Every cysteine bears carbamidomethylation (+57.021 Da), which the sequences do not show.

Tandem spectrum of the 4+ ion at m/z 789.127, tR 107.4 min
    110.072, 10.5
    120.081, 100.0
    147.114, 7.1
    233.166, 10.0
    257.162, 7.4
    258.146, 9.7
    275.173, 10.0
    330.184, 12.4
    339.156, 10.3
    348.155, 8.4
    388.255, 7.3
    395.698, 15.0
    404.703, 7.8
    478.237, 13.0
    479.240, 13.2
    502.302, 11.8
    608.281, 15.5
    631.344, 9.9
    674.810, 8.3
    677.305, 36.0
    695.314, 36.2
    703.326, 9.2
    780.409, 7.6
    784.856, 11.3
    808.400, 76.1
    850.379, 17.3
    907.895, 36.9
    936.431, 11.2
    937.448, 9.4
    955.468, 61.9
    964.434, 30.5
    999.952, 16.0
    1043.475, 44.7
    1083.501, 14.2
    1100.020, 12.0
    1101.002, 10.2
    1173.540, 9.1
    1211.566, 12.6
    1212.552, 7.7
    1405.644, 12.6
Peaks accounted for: -
Candidate: none found

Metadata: Organism: Homo sapiens. The sample: material: RNA pull-down eluate; treatment: bait: biotinylated antisense HILPS RNA (control). Cleaved with trypsin. Instrument and fragmentation method: Q Exactive, HCD.